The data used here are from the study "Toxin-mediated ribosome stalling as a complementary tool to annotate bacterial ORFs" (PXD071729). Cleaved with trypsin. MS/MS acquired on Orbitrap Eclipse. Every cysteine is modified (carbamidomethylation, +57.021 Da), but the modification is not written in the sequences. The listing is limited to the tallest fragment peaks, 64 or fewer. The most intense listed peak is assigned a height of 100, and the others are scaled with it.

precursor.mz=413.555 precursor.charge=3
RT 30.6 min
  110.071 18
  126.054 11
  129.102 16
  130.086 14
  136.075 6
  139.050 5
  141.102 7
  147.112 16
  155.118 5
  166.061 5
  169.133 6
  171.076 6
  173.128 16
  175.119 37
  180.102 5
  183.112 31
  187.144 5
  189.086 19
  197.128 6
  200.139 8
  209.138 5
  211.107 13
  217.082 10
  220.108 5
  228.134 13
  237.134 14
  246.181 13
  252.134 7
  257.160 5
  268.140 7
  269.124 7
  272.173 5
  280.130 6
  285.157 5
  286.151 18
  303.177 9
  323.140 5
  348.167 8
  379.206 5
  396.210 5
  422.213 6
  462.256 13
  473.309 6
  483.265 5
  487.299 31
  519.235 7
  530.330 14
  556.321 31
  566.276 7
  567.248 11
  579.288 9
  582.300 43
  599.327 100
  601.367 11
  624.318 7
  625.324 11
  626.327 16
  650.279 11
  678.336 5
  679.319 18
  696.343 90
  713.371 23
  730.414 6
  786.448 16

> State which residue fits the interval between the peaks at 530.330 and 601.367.
The difference is 71.037, which corresponds to alanine (A), residue mass 71.037.

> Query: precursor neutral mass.
1237.643 Da, obtained as 3 × (m/z − 1.00728).

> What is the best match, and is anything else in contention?
1) SEVHGQAGGGLVK (99%)

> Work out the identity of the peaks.
110.07 H immonium
129.10 y1-H2O
130.09 y1-NH3
147.11 y1
189.09 a2
217.08 b2
246.18 y2
462.26 y10++
473.31 y5
530.33 y6
601.37 y7
786.45 y9

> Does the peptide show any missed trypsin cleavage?
Zero.

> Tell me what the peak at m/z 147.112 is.
That peak, m/z 147.112, is y1: the last residue (K), charge 1+.

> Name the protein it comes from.
Nucleoid-associated protein Rv3716c (Rv3716c, P9WNR9), residues 31 to 43.